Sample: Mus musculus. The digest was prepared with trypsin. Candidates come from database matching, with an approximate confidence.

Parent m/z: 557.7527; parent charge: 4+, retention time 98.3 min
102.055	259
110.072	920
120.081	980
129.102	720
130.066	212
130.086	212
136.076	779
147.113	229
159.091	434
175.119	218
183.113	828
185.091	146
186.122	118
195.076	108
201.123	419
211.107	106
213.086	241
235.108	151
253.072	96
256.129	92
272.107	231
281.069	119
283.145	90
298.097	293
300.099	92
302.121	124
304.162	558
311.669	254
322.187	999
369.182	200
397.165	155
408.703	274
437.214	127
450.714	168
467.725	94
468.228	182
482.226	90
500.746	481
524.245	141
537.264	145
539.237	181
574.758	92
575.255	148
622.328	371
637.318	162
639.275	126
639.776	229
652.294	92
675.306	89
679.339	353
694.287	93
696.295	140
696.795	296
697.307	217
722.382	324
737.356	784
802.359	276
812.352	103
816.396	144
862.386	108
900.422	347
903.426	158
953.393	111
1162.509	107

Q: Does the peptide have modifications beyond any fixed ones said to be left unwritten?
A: Yes, list carbamidomethylation on C4 and deamidation on N13.

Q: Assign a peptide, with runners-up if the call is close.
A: EVVC[Carbamidomethyl]HPSAWDFYN[Deamidated]GKDFR
Confidence: 99%
Close rivals: none close

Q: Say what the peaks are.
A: 102.055 a1 | 110.072 H immonium | 120.081 F immonium | 136.076 Y immonium | 159.091 W immonium | 175.119 y1 | 185.091 int PS | 186.122 int GK | 201.123 a2 | 211.107 b2-18 | 256.129 int PSA | 298.097 int C[Carbamidomethyl]H | 311.669 y5(2+) | 322.187 y2 | 369.182 y6(2+) | 397.165 int VC[Carbamidomethyl]H | 437.214 y3 | 450.714 y7(2+) | 524.245 y8(2+) | 622.328 y5 | 737.356 y6 | 802.359 y13(2+) | 862.386 b8-18 | 900.422 y7 | 1162.509 y9

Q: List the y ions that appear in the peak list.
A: y1, y2, y3, y5, y6, y7, y8, y9 and y13.